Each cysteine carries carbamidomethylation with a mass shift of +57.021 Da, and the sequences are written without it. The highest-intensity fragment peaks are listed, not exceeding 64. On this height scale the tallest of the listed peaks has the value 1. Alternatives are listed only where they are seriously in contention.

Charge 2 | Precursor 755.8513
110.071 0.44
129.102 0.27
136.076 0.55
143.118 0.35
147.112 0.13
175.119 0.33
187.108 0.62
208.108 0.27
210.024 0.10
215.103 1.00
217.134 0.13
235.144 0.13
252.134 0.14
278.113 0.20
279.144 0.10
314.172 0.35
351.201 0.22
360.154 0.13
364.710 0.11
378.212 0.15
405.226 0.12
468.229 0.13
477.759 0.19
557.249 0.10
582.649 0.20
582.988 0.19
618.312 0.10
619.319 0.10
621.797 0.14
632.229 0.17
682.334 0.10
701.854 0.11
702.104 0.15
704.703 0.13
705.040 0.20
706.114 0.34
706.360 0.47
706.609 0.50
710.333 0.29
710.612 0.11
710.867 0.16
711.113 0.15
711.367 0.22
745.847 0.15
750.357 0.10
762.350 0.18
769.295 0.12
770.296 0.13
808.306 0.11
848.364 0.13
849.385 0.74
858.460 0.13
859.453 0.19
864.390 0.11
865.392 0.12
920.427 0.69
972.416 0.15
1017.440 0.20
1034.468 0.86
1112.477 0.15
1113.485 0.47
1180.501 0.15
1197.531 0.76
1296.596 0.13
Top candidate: DVVYNASNNEMVR
Est. probability: 99%
Modified residues: none; Calculated mass: 1509.6882 Da; Share of listed intensity explained: 44%; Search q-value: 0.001
Peak labels: {"175.119": "y1+", "405.226": "y3+", "762.350": "y6+", "849.385": "y7+", "920.427": "y8+", "1034.468": "y9+", "1197.531": "y10+", "1296.596": "y11+", "215.103": "b2+", "314.172": "b3+", "1017.440": "y9-NH3+", "1180.501": "y10-NH3+", "187.108": "a2+", "278.113": "internal YN", "136.076": "imm. Y"}

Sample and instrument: Source organism: Dreissena rostriformis bugensis. Sample conditions: material: digestive gland. Digestion of the proteins employed trypsin. Measured on Q Exactive HF-X.